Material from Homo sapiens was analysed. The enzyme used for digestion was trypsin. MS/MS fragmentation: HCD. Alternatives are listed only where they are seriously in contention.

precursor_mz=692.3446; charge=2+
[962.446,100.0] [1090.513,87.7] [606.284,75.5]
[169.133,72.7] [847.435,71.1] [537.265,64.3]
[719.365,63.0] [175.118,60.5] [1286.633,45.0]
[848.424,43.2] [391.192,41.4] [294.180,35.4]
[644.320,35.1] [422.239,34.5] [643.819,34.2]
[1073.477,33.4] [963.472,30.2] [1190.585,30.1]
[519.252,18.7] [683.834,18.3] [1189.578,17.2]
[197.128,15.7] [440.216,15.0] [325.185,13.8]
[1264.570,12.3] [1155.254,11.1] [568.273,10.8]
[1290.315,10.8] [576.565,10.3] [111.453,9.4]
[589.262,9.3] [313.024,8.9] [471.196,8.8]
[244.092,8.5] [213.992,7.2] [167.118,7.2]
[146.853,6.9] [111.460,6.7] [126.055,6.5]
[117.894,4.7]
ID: PPVQDQLSQSER
ID confidence: 0.99
Competing matches: none
Modified residues: none | Molecular formula: C57H94N18O22 | Calculated monoisotopic mass: 1382.6790 Da | Precursor error: -3.1 ppm | Intensity explained: 77% | Protein match: Zinc transporter ZIP4 (SLC39A4, Q6P5W5) | Observed mass: 1382.675 Da
Fragment matches: {"y1": 175.118, "y3": 391.192, "y4": 519.252, "y5": 606.284, "y6": 719.365, "y8": 962.446, "y9": 1090.513, "y10": 1189.578, "y11": 1286.633, "y11^2": 643.819, "b3": 294.180, "b4": 422.239, "b5": 537.265, "y5-17": 589.262, "y9-17": 1073.477, "a2": 167.118, "precursor-17^2": 683.834, "PV-28 internal": 169.133, "PV internal": 197.128, "QD internal": 244.092, "PVQ internal": 325.185, "PVQD internal": 440.216, "PVQDQ internal": 568.273, "y11^2 M+1": 644.320}